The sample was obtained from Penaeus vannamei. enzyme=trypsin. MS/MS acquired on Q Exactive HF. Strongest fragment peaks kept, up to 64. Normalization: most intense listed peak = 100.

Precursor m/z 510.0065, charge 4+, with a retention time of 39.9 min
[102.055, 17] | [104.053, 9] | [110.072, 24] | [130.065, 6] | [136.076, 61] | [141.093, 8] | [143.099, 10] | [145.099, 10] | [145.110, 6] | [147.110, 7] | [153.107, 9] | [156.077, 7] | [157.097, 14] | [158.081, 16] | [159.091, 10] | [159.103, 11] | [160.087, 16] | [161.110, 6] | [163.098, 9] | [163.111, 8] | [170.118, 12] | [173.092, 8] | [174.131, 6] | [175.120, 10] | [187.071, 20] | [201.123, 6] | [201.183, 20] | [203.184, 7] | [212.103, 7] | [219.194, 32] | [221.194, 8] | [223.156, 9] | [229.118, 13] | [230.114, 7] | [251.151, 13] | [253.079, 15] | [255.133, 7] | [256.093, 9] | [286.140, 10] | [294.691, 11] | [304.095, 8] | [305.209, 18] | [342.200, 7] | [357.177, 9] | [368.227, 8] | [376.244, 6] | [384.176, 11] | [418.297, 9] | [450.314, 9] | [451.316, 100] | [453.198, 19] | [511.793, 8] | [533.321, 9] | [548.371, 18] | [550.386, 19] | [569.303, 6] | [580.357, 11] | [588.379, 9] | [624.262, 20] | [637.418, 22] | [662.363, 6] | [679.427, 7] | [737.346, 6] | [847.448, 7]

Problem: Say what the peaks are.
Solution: y(1) (451.316), y(2) (588.379), y(2)++ (294.691), y(3)++ (368.227), y(6)++ (511.793), y(7)++ (569.303), b(2) (251.151), b(5) (624.262), b(6) (737.346), a(2) (223.156), int. DGM (304.095), imm E (102.055), imm M (104.053), imm H (110.072), imm Y (136.076)

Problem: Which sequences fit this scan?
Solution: HIEEDLYDGMVFHK[iTRAQ8plex] (prob. 0.99)